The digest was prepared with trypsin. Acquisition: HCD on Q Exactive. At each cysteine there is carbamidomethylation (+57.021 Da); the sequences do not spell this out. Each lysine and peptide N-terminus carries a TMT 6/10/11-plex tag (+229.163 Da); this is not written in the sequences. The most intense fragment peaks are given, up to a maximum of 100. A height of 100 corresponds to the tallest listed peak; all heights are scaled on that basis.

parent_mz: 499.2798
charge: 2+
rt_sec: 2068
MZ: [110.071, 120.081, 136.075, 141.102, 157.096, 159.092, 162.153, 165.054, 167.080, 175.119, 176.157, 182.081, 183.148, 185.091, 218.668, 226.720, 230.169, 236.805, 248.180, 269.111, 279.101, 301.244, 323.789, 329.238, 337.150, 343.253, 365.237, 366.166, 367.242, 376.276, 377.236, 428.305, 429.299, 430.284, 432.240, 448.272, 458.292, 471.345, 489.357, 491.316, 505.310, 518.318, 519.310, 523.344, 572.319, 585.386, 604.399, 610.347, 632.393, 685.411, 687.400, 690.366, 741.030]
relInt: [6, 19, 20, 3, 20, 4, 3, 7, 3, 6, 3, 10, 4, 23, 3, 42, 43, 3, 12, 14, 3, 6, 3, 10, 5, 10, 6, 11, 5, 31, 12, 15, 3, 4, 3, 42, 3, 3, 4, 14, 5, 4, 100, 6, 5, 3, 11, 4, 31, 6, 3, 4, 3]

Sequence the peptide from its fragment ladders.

Precursor record: m/z 499.2798 | charge 2+ | neutral mass 996.545 Da.

The y ions, taken from the C-terminus, build up from water plus a proton (19.018):
y1 182.081: +163.063 = Y
y2 269.111: +87.030 = S
y3 366.166: +97.055 = P
The whole peptide (MH+) lies 631.39 above the last y ion, matching residues left unassigned

With a proton (1.007) as the starting point, the b ladder from the N-terminus reads:
b1 377.236: +376.229 = F with the terminal +229.16
b2 448.272: +71.036 = A
b3 519.310: +71.038 = A
b4 632.393: +113.083 = L/I
Gap between the last b ion and the whole peptide (MH+, less water): 347.15 = residues left unassigned

Match = FAAIPSY, mass (calc.) = 996.548 Da. The masses do not tell L from I, so that choice is not read from the ladders.

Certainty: 0.99
Interpreted peaks: {"b3": 519.310, "whole tag": 230.169, "b2": 448.272, "b4": 632.393, "int PS": 185.091, "int PS-CO": 157.096, "imm(Y)": 136.075, "imm(F)": 120.081, "a3": 491.316, "y2": 269.111, "b1": 377.236, "y3": 366.166, "a4": 604.399, "y1": 182.081, "int PS-H2O": 167.080}